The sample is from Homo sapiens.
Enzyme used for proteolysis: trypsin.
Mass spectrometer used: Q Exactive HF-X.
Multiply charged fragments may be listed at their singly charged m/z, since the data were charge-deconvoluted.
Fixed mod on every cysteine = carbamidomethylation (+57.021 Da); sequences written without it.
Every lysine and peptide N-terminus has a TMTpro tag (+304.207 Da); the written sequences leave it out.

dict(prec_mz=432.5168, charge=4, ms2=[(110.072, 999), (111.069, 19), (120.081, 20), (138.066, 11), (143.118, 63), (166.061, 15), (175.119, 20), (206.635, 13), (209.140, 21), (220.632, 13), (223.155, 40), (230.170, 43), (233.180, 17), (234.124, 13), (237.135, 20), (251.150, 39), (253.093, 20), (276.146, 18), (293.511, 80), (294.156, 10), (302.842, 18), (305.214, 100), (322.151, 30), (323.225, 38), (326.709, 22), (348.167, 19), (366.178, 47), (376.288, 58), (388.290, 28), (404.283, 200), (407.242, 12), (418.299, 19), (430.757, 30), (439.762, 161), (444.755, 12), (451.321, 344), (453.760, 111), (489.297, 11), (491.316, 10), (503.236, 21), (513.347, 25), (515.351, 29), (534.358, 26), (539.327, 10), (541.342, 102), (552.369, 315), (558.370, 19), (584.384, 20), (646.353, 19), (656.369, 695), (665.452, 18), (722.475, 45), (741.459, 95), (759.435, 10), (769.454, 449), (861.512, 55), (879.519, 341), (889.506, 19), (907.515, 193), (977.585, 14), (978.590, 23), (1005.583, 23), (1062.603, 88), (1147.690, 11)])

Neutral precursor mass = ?
Applying (m/z − 1.00728) × 4 yields 1726.038 Da.

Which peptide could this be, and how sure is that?
VHDLHVGITK
Est. probability: 99%

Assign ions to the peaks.
110.072 is imm(H) | 209.140 is internal HV-28 | 223.155 is internal LH-28 | 237.135 is internal HV | 251.150 is internal LH | 253.093 is internal HD | 294.156 is internal HVG | 302.842 is b5^3+ | 305.214 is cleaved tag | 366.178 is internal HDL | 376.288 is a1 | 404.283 is b1 | 407.242 is internal LHVG | 444.755 is b5-18^2+ | 451.321 is y1 | 453.760 is b5^2+ | 503.236 is internal HDLH | 513.347 is a2 | 534.358 is y2-18 | 541.342 is b2 | 552.369 is y2 | 656.369 is b3 | 665.452 is y3 | 722.475 is y4 | 741.459 is a4 | 769.454 is b4 | 977.585 is a6 | 1005.583 is b6 | 1062.603 is b7